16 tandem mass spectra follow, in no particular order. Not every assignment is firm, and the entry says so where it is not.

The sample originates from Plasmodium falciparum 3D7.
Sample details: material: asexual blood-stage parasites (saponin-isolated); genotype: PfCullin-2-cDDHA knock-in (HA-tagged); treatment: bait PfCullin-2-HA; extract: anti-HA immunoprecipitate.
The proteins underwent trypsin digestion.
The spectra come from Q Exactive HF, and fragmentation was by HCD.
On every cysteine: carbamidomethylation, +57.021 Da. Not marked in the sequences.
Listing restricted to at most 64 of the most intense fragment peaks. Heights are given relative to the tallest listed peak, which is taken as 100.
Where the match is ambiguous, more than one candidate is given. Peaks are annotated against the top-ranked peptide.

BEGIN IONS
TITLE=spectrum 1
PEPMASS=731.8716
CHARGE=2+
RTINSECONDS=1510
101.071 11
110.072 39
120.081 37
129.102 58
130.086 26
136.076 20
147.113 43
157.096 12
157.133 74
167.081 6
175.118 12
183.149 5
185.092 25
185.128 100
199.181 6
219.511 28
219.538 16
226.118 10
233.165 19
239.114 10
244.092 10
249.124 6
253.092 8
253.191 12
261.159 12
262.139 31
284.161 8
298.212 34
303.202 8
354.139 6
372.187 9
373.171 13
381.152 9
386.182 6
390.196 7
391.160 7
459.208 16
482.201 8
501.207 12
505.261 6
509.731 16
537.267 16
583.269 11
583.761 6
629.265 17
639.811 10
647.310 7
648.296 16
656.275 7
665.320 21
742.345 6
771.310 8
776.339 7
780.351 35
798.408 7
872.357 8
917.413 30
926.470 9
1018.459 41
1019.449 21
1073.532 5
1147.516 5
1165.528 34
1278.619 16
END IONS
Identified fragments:
* 147.11 = y_1+ +K
* 303.20 = y_3+ +GV
* 505.26 = y_5+ +SD
* 185.09 = b_2+ +[+42.0106]-AA
* 284.16 = b_3+ +V
* 129.10 = y_1-H2O+
* 130.09 = y_1-NH3+
* 167.08 = b_2-H2O+
* 157.10 = a_2+
* 373.17 = int. ISDG
* 110.07 = H immonium
* 120.08 = F immonium
* 136.08 = Y immonium
Possible sequences:
1. [+42.0106]-AAVYNHFISDGVK (prob. 30%)
2. KPCSKKTNEENK (prob. 15%)

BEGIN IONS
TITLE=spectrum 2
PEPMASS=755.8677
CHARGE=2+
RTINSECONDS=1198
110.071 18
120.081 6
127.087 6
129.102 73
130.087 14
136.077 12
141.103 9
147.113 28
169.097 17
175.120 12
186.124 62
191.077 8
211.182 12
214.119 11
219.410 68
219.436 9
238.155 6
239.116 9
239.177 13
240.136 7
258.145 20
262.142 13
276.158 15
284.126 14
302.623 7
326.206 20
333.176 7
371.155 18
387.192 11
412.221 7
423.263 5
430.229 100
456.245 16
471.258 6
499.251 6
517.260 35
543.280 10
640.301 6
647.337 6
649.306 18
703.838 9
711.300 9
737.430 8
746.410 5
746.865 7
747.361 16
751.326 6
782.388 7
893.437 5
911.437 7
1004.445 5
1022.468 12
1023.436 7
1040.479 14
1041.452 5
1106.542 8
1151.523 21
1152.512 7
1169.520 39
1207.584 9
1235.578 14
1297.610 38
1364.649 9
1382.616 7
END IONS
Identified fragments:
* 147.11 = y_1+ +K
* 276.16 = y_2+ +E
* 647.34 = y_5+ +LEE
* 911.44 = y_7+ +E[+21.9819]I
* 1040.48 = y_8+ +E
* 1169.52 = y_9+ +E
* 1297.61 = y_10+ +K
* 649.31 = y_10++
* 214.12 = b_2+ +NV
* 471.26 = b_4+ +KE
* 751.33 = b_6+ +EE[+21.9819]
* 1106.54 = b_9+ +ILE
* 1235.58 = b_10+ +E
* 129.10 = y_1-H2O+
* 130.09 = y_1-NH3+
* 258.15 = y_2-H2O+
* 387.19 = y_3-H2O+
* 893.44 = y_7-H2O+
* 1022.47 = y_8-H2O+
* 1023.44 = y_8-NH3+
* 1151.52 = y_9-H2O+
* 1152.51 = y_9-NH3+
* 640.30 = y_10-H2O++
* 186.12 = a_2+
* 1207.58 = a_10+
* 746.87 = p-H2O++
* 747.36 = p-NH3++
Possible sequences:
1. NVKEEEILEEEK with a sodium ion in place of a proton (+21.982 Da) (unlocalised) (prob. 90%)
Taxon: Plasmodium falciparum

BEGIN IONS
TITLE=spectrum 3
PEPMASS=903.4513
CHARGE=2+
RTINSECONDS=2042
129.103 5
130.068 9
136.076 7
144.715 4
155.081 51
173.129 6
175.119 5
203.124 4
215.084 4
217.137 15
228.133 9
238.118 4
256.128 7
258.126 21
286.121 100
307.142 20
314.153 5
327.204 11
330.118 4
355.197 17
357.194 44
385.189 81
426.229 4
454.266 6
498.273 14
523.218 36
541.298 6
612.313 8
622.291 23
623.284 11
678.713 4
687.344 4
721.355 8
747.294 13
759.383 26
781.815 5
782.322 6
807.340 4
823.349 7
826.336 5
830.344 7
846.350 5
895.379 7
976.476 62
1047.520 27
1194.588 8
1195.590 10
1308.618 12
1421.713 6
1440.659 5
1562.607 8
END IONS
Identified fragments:
* 307.14 = y_2+ +CK
* 523.22 = y_4+ +SE
* 622.29 = y_5+ +V
* 721.36 = y_6+ +V
* 976.48 = y_9+ +PSA
* 1047.52 = y_10+ +A
* 1194.59 = y_11+ +F
* 1308.62 = y_12+ +N
* 1421.71 = y_13+ +L
* 155.08 = b_2+ +[+26.0157]-AG
* 286.12 = b_3+ +M
* 385.19 = b_4+ +V
* 498.27 = b_5+ +L
* 612.31 = b_6+ +N
* 759.38 = b_7+ +F
* 129.10 = y_1-H2O+
* 258.13 = a_3+
* 357.19 = a_4+
* 228.13 = int. LN
* 238.12 = int. APS-H2O
* 256.13 = int. APS
* 327.20 = int. VLN
* 355.20 = int. PSAV
* 454.27 = int. PSAVV
* 541.30 = int. PSAVVS
* 1195.59 = y_11+ iso1
Possible sequences:
1. [+26.0157]-AGMVLNFAPSAVVSECK (prob. 90%)
Precursor error: +1.6 ppm
Bonds covered: 11 of 16
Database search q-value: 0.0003
Taxon: Plasmodium falciparum

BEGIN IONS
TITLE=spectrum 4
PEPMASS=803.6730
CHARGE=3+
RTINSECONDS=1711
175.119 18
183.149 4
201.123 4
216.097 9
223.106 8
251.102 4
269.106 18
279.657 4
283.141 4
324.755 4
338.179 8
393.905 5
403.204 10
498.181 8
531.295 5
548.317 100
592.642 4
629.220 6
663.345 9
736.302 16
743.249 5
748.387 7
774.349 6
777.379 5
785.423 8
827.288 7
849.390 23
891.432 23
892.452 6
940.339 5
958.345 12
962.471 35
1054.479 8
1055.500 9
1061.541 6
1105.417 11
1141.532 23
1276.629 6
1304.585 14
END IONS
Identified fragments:
* 175.12 = y_1+ +R
* 338.18 = y_2+ +Y
* 548.32 = y_4+ +PI
* 663.35 = y_5+ +D
* 777.38 = y_6+ +N
* 891.43 = y_7+ +N
* 1054.48 = y_8+ +Y
* 1141.53 = y_9+ +S
* 1304.59 = y_10+ +Y
* 269.11 = b_2+ +MH
* 498.18 = b_4+ +NN[+0.9840]
* 629.22 = b_5+ +M
* 743.25 = b_6+ +N
* 958.35 = b_8+ +TN
* 1105.42 = b_9+ +F
* 531.30 = y_4-NH3+
* 774.35 = y_12-H2O++
* 827.29 = b_7-NH3+
* 940.34 = b_8-H2O+
* 216.10 = int. NT
* 223.11 = int. YS-CO
* 251.10 = int. YS
Possible sequences:
1. MHNN[+0.9840]MNTNFYSYNNDPIYR (prob. 50%)
2. MHN[+0.9840]NMNTNFYSYNNDPIYR (prob. 40%)
Taxon: Plasmodium falciparum

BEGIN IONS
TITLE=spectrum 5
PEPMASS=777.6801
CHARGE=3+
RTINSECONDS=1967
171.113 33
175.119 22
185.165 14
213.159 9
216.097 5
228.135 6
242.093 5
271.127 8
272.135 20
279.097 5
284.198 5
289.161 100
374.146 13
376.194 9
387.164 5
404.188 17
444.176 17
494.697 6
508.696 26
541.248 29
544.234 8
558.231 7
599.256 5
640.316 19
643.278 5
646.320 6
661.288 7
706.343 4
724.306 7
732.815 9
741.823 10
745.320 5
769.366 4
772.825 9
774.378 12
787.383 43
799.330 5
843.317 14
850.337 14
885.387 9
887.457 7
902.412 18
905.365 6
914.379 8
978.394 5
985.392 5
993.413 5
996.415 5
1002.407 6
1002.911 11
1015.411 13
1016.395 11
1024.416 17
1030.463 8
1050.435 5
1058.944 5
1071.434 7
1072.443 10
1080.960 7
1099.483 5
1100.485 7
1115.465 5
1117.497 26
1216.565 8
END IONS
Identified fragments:
* 175.12 = y_1+ +R
* 289.16 = y_2+ +N
* 404.19 = y_3+ +D
* 541.25 = y_4+ +H
* 271.13 = y_4++
* 640.32 = y_5+ +V
* 787.38 = y_6+ +F
* 902.41 = y_7+ +D
* 1030.46 = y_8+ +Q
* 1117.50 = y_9+ +S
* 1216.57 = y_10+ +V
* 741.82 = y_12++ +E[+37.9469]V
* 799.33 = y_13++ +D
* 914.38 = y_15++ +TE
* 1024.42 = y_17++ +GY
* 1080.96 = y_18++ +L
* 171.11 = b_2+ +GI
* 284.20 = b_3+ +L
* 1016.40 = b_9+
* 1115.47 = b_10+ +V
* 272.14 = y_2-NH3+
* 387.16 = y_3-NH3+
* 769.37 = y_6-H2O+
* 885.39 = y_7-NH3+
* 1099.48 = y_9-H2O+
* 1100.49 = y_9-NH3+
* 732.82 = y_12-H2O++
* 905.37 = y_15-H2O++
* 1015.41 = y_17-H2O++
* 1072.44 = y_18-NH3++
* 216.10 = int. SQ
Possible sequences:
1. GILGYTEDEVVSQDFVHDNR plus a calcium ion in place of two protons (+37.947 Da), site not determined (prob. 90%)
Taxon: Plasmodium falciparum

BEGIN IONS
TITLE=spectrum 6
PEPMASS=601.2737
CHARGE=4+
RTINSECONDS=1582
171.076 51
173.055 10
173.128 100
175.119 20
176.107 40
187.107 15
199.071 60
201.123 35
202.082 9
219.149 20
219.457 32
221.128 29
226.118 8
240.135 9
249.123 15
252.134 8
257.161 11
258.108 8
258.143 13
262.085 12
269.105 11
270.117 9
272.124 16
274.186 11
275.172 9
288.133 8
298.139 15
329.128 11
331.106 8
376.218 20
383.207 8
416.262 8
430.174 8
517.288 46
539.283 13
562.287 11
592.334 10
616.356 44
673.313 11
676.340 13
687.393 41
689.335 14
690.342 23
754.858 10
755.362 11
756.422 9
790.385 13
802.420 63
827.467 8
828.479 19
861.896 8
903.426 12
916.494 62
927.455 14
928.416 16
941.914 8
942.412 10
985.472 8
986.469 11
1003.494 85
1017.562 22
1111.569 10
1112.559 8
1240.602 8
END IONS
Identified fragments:
* 275.17 = y_2+ +QK
* 376.22 = y_3+ +T
* 539.28 = y_4+ +Y
* 676.34 = y_5+ +H
* 226.12 = y_5+++
* 790.39 = y_6+ +N
* 927.46 = y_7+ +H
* 1111.57 = y_9+ +AL
* 1240.60 = y_10+ +E
* 689.34 = y_11++ +H
* 754.86 = y_12++ +M
* 861.90 = y_14++ +S[+27.9949]V
* 941.91 = y_15++ +C
* 173.06 = b_2+ +GD
* 272.12 = b_3+ +V
* 257.16 = y_2-H2O+
* 258.14 = y_2-NH3+
* 755.36 = y_12++ iso1
* 942.41 = y_15++ iso1
Possible sequences:
1. GDVFTCS[+27.9949]VMHEALHNHYTQK (prob. 35%)

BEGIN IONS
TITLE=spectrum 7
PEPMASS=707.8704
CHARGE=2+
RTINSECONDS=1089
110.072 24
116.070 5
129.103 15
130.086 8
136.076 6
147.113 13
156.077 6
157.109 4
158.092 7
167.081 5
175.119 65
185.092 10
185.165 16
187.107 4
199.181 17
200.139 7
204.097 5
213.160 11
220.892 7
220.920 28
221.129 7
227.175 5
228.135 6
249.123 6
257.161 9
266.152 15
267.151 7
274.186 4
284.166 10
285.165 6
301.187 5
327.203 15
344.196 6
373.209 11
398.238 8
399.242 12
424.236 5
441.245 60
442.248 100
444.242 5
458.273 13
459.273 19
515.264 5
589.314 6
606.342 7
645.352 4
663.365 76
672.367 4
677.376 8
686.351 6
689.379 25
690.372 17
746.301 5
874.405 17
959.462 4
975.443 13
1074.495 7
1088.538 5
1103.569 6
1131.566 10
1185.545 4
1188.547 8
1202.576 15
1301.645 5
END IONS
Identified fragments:
* 147.11 = y_1+ +K
* 874.41 = y_7+
* 975.44 = y_8+ +T
* 1088.54 = y_9+ +I
* 1202.58 = y_10+ +N
* 1301.65 = y_11+ +V
* 213.16 = b_2+ +IV
* 327.20 = b_3+ +N
* 1131.57 = b_10+
* 129.10 = y_1-H2O+
* 130.09 = y_1-NH3+
* 1185.55 = y_10-NH3+
* 185.17 = a_2+
* 1103.57 = a_10+
* 110.07 = H immonium
Possible sequences:
1. IVNITPVNEEHK with a sodium ion in place of a proton (+21.982 Da) (unlocalised) (prob. 90%)
Taxon: Plasmodium falciparum

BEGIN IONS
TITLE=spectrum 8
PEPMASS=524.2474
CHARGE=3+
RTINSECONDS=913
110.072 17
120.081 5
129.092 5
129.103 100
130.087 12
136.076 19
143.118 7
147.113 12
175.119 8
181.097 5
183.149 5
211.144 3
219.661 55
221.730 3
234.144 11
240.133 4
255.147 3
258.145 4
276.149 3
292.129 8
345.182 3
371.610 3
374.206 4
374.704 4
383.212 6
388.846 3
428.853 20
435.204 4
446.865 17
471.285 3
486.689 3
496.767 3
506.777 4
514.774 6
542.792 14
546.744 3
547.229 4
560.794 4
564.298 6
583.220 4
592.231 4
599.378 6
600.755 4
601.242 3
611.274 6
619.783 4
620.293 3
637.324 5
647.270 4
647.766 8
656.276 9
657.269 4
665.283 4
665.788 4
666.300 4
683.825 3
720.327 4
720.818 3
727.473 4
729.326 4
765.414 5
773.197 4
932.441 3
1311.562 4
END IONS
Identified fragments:
* 147.11 = y_1+ +K
* 637.32 = y_5+
* 765.41 = y_6+ +K
* 383.21 = y_6++
* 600.76 = y_9++ +CCD
* 665.28 = y_10++ +E
* 729.33 = y_11++ +K
* 129.10 = y_1-H2O+
* 130.09 = y_1-NH3+
* 620.29 = y_5-NH3+
* 374.21 = y_6-H2O++
* 374.70 = y_6-NH3++
* 656.28 = y_10-H2O++
* 720.33 = y_11-H2O++
* 720.82 = y_11-NH3++
* 665.79 = y_10++ iso1
Possible sequences:
1. LKECCDKPLLEK + a calcium ion in place of two protons (+37.947 Da) (site open) (prob. 90%)
Taxon: Bos taurus

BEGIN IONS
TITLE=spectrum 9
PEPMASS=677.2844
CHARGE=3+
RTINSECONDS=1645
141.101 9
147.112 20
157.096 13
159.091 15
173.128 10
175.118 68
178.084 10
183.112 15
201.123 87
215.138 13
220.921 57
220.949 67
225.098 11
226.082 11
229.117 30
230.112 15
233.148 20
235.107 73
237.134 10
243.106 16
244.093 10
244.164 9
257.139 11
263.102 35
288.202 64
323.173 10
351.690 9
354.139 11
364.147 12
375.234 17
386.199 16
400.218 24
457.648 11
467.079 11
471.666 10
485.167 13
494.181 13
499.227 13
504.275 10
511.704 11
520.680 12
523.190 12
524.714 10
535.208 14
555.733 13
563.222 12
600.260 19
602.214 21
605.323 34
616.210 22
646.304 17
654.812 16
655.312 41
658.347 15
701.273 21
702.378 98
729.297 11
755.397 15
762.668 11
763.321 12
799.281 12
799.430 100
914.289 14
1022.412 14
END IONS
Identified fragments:
* 175.12 = y_1+ +R
* 375.23 = y_3+ +TV
* 504.28 = y_4+ +E
* 605.32 = y_5+ +T
* 702.38 = y_6+ +P
* 351.69 = y_6++
* 799.43 = y_7+ +P
* 400.22 = y_7++
* 263.10 = b_2+ +DF
* 499.23 = b_4+ +VH
* 646.30 = b_5+ +F
* 914.29 = b_7+ +D[+37.9469]D
* 457.65 = b_7++
* 616.21 = b_10++ +TSE
* 235.11 = a_2+
Possible sequences:
1. DFVHFDDTSEPPTETVR + a calcium ion in place of two protons (+37.947 Da) (site open) (prob. 90%)
Taxon: Bos taurus

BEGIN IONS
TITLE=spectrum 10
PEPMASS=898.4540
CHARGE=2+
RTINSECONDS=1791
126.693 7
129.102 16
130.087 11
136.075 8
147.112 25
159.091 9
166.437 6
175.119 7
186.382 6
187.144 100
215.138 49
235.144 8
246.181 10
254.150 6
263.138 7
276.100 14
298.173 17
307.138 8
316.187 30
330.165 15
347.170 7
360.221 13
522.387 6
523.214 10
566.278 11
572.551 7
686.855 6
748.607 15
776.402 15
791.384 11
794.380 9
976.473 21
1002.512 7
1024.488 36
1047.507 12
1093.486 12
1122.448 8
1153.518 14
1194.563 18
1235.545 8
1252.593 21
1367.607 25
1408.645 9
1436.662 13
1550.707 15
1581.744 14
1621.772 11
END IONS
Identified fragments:
* 147.11 = y_1+ +K
* 246.18 = y_2+ +V
* 360.22 = y_3+ +N
* 1002.51 = y_9+
* 1153.52 = y_10+ +E[+21.9819]
* 1252.59 = y_11+ +V
* 1367.61 = y_12+ +D
* 1581.74 = y_14+ +TL
* 791.38 = y_14++
* 215.14 = b_2+ +TI
* 316.19 = b_3+ +T
* 794.38 = b_7+
* 1093.49 = b_10+ +PSD
* 1194.56 = b_11+ +T
* 1436.66 = b_13+ +IE
* 1550.71 = b_14+ +N
* 129.10 = y_1-H2O+
* 130.09 = y_1-NH3+
* 1235.55 = y_11-NH3+
* 298.17 = b_3-H2O+
* 187.14 = a_2+
* 330.17 = int. TLD
Possible sequences:
1. TITLDVEPSDTIENVK plus a sodium ion in place of a proton (+21.982 Da), site not determined (prob. 90%)

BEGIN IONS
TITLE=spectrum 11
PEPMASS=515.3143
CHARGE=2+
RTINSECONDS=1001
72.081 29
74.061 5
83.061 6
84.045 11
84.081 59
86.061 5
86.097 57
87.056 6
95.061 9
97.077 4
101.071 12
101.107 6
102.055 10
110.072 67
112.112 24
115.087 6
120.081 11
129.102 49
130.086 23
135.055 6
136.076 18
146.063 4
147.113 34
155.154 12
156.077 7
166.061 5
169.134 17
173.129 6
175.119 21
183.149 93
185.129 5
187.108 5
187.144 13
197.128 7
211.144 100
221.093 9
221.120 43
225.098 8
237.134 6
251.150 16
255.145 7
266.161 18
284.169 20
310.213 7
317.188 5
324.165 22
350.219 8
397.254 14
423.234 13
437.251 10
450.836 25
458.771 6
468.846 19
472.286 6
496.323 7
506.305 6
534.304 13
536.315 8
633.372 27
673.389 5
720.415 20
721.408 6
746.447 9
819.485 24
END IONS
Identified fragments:
* 147.11 = y_1+ +K
* 284.17 = y_2+ +H
* 397.25 = y_3+ +I
* 534.30 = y_4+ +H
* 496.32 = b_4+
* 633.37 = b_5+ +H
* 317.19 = b_5++
* 746.45 = b_6+ +I
* 129.10 = y_1-H2O+
* 130.09 = y_1-NH3+
* 266.16 = y_2-H2O+
* 506.31 = p-H2O++
* 84.08 = K-NH3 immonium
* 86.10 = L/I immonium
* 87.06 = N immonium
* 101.11 = K immonium
* 110.07 = H immonium
Possible sequences:
1. [+42.0106]-LIINHIHK (prob. 75%)

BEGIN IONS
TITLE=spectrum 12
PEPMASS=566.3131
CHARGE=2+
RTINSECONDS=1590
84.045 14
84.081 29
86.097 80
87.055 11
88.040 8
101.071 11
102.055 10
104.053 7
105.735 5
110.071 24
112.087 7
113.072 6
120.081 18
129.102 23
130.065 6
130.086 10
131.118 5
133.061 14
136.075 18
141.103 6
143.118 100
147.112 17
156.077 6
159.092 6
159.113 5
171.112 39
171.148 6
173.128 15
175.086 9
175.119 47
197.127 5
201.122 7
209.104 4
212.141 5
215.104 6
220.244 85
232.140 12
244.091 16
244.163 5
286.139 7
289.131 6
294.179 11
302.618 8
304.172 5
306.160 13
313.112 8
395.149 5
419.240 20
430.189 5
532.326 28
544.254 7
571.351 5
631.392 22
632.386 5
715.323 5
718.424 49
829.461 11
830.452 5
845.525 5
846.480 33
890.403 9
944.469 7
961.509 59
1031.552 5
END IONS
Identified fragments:
* 175.12 = y_1+ +R
* 306.16 = y_2+ +M
* 419.24 = y_3+ +L
* 532.33 = y_4+ +L
* 631.39 = y_5+ +V
* 718.42 = y_6+ +S
* 846.48 = y_7+ +Q
* 961.51 = y_8+ +D
* 171.11 = b_2+ +AV
* 286.14 = b_3+ +D
* 289.13 = y_2-NH3+
* 829.46 = y_7-NH3+
* 143.12 = a_2+
* 215.10 = int. VD
* 244.09 = int. DQ
* 430.19 = int. VDQS
* 84.05 = Q-NH3 immonium
* 86.10 = L/I immonium
* 88.04 = D immonium
* 101.07 = Q immonium
* 104.05 = M immonium
* 112.09 = R-NH3 immonium
Possible sequences:
1. AVDQSVLLMR (prob. 99%)
Elemental formula: C48H86N14O15S
Precursor error: -0.1 ppm
Bonds covered: 8 of 9
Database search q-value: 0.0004
Taxon: Bos taurus

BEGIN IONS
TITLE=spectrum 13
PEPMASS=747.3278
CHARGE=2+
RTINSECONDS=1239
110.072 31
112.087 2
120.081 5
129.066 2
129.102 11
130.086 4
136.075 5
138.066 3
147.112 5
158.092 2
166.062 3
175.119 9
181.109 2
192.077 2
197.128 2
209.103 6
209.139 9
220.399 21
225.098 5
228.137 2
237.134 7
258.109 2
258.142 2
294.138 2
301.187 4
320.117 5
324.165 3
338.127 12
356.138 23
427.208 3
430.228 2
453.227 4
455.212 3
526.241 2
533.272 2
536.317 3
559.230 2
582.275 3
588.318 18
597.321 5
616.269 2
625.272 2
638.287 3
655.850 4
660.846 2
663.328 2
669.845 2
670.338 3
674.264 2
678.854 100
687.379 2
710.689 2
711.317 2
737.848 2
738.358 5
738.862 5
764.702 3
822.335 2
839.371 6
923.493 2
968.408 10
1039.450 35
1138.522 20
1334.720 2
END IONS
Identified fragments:
* 175.12 = y_1+ +R
* 453.23 = y_3+ +MF
* 582.28 = y_4+ +E
* 711.32 = y_5+ +E
* 839.37 = y_6+ +Q
* 968.41 = y_7+ +E
* 1039.45 = y_8+ +A
* 1138.52 = y_9+ +V
* 638.29 = y_10++ +H
* 356.14 = b_3+ +MSH
* 455.21 = b_4+ +V
* 526.24 = b_5+ +A
* 158.09 = y_1-NH3+
* 822.34 = y_6-NH3+
* 338.13 = b_3-H2O+
* 324.17 = int. SHV
* 110.07 = H immonium
* 112.09 = R-NH3 immonium
* 120.08 = F immonium
Possible sequences:
1. MSHVAEQEEMFR (prob. 99%)
Elemental formula: C62H96N18O21S2
Precursor error: -1.9 ppm
Bonds covered: 9 of 11
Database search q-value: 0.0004
Taxon: Bos taurus

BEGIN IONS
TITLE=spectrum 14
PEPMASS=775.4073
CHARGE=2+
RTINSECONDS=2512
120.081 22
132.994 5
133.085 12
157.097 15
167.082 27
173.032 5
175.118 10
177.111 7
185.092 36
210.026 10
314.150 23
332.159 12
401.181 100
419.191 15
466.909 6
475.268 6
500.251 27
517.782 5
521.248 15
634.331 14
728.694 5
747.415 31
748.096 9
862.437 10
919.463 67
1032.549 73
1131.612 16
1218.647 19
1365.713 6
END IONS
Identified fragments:
* 175.12 = y_1+ +R
* 521.25 = y_5+
* 634.33 = y_6+ +L
* 747.42 = y_7+ +I
* 862.44 = y_8+ +D
* 919.46 = y_9+ +G
* 1032.55 = y_10+ +L
* 1131.61 = y_11+ +V
* 1218.65 = y_12+ +S
* 1365.71 = y_13+ +F
* 185.09 = b_2+ +[+26.0157]-AS
* 332.16 = b_3+ +F
* 419.19 = b_4+ +S
* 167.08 = b_2-H2O+
* 314.15 = b_3-H2O+
* 401.18 = b_4-H2O+
* 500.25 = b_5-H2O+
* 157.10 = a_2+
* 120.08 = F immonium
Possible sequences:
1. [+26.0157]-ASFSVLGDILGSAMR (prob. 85%)
Precursor error: +2.0 ppm
Bonds covered: 10 of 14
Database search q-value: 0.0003
Taxon: Bos taurus

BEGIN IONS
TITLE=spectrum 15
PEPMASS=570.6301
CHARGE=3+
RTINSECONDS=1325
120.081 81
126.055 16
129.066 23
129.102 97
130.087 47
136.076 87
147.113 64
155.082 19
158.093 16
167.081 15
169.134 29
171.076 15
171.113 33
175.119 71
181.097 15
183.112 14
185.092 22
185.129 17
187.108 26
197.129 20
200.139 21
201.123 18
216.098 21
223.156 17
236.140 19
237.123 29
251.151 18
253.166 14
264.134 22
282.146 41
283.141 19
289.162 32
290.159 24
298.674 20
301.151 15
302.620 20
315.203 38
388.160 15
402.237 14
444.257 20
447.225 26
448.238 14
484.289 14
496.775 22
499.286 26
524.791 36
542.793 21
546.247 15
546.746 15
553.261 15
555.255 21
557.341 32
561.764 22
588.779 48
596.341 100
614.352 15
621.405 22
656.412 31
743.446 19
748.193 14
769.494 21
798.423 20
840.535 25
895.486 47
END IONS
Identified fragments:
* 147.11 = y_1+ +K
* 315.20 = y_3+ +PA
* 402.24 = y_4+ +S
* 499.29 = y_5+ +P
* 596.34 = y_6+ +P
* 298.67 = y_6++
* 895.49 = y_9+ +PTT
* 496.78 = y_10++ +P
* 447.23 = b_3+ +[+42.0106]-EKF
* 129.10 = y_1-H2O+
* 130.09 = y_1-NH3+
* 200.14 = y_2-H2O+
* 201.12 = y_2-NH3+
* 290.16 = y_6-NH3++
* 282.15 = b_2-H2O+
* 120.08 = F immonium
Possible sequences:
1. [+42.0106]-EKFPSSPPTTPPSPAK (prob. 85%)
Elemental formula: C78H120N18O25
Precursor error: +0.7 ppm
Bonds covered: 8 of 15
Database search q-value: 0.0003
Taxon: Plasmodium falciparum

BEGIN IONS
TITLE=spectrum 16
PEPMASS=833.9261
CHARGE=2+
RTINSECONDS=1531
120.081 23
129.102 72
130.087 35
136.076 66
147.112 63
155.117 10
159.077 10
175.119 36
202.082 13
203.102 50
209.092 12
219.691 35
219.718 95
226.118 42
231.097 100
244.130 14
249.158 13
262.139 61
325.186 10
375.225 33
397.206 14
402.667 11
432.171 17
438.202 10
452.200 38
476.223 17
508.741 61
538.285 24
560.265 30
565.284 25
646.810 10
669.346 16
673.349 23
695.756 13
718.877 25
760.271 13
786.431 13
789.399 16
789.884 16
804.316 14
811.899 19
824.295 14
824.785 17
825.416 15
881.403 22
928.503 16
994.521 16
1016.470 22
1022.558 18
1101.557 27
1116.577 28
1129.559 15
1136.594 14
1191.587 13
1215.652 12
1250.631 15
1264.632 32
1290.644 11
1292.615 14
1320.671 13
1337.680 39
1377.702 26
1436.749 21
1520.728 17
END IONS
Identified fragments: no assignments
Possible sequences: not identified